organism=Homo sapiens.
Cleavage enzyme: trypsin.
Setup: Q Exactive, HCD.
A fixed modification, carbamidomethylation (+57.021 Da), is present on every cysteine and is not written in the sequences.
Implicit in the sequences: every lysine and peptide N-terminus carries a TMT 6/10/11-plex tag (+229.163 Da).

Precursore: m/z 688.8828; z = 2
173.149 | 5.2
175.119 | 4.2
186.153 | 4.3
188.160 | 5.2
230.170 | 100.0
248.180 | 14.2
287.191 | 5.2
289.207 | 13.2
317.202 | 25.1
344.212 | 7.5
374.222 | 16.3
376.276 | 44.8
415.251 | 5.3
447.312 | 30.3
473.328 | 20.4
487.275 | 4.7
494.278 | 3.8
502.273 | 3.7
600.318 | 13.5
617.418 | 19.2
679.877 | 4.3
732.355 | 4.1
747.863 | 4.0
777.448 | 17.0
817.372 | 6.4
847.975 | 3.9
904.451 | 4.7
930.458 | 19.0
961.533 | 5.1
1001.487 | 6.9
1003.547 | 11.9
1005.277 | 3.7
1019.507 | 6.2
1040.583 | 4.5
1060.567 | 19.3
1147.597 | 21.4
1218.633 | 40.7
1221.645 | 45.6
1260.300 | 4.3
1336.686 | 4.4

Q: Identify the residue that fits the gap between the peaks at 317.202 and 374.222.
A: The spacing comes out at 57.020. That corresponds to glycine (G), residue mass 57.021.

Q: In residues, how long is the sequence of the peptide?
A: 9 residues long.

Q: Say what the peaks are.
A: 230.170 is cleaved tag; 289.207 is a1; 317.202 is b1; 374.222 is b2; 376.276 is y1; 447.312 is y2; 502.273 is y7 2+; 600.318 is b4; 617.418 is y4; 679.877 is precursor-H2O 2+; 777.448 is y5; 817.372 is b6; 930.458 is b7; 1001.487 is b8; 1003.547 is y7; 1060.567 is y8

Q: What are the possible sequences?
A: SGPECGLAK (99%)

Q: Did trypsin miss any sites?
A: None were missed.